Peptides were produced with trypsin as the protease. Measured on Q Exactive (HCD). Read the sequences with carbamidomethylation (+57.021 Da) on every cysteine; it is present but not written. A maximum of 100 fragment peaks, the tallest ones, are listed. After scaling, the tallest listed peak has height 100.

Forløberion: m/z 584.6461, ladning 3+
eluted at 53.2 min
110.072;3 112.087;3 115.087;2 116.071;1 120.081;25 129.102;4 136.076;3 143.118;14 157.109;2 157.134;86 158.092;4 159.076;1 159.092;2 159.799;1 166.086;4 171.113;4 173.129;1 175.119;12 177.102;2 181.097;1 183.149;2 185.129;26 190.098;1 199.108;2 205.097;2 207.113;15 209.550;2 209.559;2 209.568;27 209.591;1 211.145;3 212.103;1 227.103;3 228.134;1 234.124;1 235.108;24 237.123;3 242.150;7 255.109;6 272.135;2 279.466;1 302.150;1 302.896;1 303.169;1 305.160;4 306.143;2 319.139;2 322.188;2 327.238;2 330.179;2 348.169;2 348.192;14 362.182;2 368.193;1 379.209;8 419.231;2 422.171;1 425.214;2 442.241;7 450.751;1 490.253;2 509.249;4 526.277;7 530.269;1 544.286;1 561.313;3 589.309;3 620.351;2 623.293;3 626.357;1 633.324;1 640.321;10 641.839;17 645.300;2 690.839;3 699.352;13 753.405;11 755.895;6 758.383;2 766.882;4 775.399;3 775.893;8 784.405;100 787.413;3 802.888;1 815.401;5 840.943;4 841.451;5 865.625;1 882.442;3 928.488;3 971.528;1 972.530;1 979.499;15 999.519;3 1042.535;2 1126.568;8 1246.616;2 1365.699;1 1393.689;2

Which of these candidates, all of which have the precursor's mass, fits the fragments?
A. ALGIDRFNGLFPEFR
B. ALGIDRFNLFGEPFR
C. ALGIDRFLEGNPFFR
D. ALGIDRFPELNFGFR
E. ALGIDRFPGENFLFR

Answer D: ALGIDRFPELNFGFR.

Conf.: firm
Fragment matches: y1 (175.119), y2 (322.188), y3 (379.209), y4 (526.277), y5 (640.321), y6 (753.405), y7 (882.442), y8 (979.499), y8^2 (490.253), y9 (1126.568), y10^2 (641.839), y11^2 (699.352), y12^2 (755.895), y13^2 (784.405), y14^2 (840.943), b2 (185.129), b3 (242.150), b6 (626.357), b9 (999.519), y1-H2O (157.109), y1-NH3 (158.092), y2-NH3 (305.160), y3-NH3 (362.182), y4-NH3 (509.249), y5-NH3 (623.293), y10-NH3^2 (633.324), y11-NH3^2 (690.839), y13-H2O^2 (775.399), y13-NH3^2 (775.893), a2 (157.134), a9 (971.528), int(LG-CO) (143.118), int(LG) (171.113), int(FG-CO) (177.102), int(PE-CO) (199.108), int(FG) (205.097), int(PE) (227.103), int(LN) (228.134), int(DR) (272.135), int(NFG) (319.139), int(GIDR) (442.241), int(RFPE) (530.269), Imm-R-NH3 (112.087), Imm-F (120.081), y14^2+i (841.451), a9+i (972.530)